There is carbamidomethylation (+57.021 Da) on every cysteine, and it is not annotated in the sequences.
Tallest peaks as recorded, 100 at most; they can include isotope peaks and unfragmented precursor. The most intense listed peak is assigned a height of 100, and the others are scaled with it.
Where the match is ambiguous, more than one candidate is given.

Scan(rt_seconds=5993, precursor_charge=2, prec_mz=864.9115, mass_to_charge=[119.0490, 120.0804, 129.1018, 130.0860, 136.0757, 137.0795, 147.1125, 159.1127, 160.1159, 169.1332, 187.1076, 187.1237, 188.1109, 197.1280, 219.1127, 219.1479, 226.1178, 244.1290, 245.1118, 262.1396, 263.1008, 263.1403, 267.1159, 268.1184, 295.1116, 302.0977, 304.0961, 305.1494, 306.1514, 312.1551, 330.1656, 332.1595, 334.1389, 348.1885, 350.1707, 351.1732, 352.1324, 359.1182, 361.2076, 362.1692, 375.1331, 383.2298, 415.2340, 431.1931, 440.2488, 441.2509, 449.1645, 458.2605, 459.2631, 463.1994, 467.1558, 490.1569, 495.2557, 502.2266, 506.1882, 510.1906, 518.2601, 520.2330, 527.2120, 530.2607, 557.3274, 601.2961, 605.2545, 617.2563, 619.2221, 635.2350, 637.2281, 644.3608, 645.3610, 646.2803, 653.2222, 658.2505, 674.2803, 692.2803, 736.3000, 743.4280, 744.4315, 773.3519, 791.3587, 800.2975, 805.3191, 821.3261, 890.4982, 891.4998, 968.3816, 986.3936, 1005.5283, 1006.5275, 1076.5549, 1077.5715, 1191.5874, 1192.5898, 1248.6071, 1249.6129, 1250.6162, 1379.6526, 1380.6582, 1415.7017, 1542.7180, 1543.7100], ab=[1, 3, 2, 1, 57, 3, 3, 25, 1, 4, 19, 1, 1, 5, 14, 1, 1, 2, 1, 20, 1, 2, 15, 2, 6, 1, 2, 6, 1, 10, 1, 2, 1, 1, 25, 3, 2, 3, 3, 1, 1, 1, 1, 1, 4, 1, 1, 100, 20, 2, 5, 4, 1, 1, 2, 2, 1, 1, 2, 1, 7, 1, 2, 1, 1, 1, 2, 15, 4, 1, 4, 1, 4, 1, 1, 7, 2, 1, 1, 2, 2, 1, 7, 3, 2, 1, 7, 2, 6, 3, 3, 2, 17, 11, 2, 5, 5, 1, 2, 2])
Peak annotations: y1 (147.11); y2 (262.14); y3 (361.21); y4 (458.26); y5 (557.33); y6 (644.36); y7 (743.43); y8 (890.50); y9 (1005.53); y10 (1076.55); y11 (1191.59); y12 (1248.61); y13 (1379.65); y14 (1542.72); b2 (187.11); b3 (350.17); b9 (986.39); y1-H2O (129.10); y1-NH3 (130.09); y2-H2O (244.13); y2-NH3 (245.11); y4-H2O (440.25); b3-H2O (332.16); b4-H2O (463.20); b9-H2O (968.38); a2 (159.11); internal VP-CO (169.13); internal VP (197.13); internal DF (263.10); internal VY (263.14); internal YM-CO (267.12); internal YM (295.11); internal DAD (302.10); internal MGD (304.10); internal PVD (312.16); internal ADF (334.14); internal YMG (352.13); internal GDAD (359.12); internal DFV (362.17); internal MGDA (375.13); internal VSVP (383.23); internal DADF (449.16); internal YMGD (467.16); immonium F (120.08); immonium Y (136.08); immonium Y isotope (137.08); a2 isotope (160.12); b2 isotope (188.11); internal YM-CO isotope (268.12); b3 isotope (351.17); y4-H2O isotope (441.25); y4 isotope (459.26); y6 isotope (645.36); y7 isotope (744.43); y8 isotope (891.50); y9 isotope (1006.53); y11 isotope (1192.59); y12 isotope (1249.61); y12 2nd isotope (1250.62); y13 isotope (1380.66); y14 isotope (1543.71)
Best hit: SVYMGDADFVSVPVDK, 99%
Mods: none
Formula: C77H117N17O26S
Monoisotopic mass: 1727.8076 Da
Explained intensity: 87%
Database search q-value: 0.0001
Observed mass: 1727.808 Da
Residues whose order the peaks leave open: S1-V2

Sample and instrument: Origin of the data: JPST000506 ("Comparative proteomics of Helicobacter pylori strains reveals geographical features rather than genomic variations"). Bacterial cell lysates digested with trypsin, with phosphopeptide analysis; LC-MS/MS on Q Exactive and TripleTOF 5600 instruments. The digest was prepared with trypsin.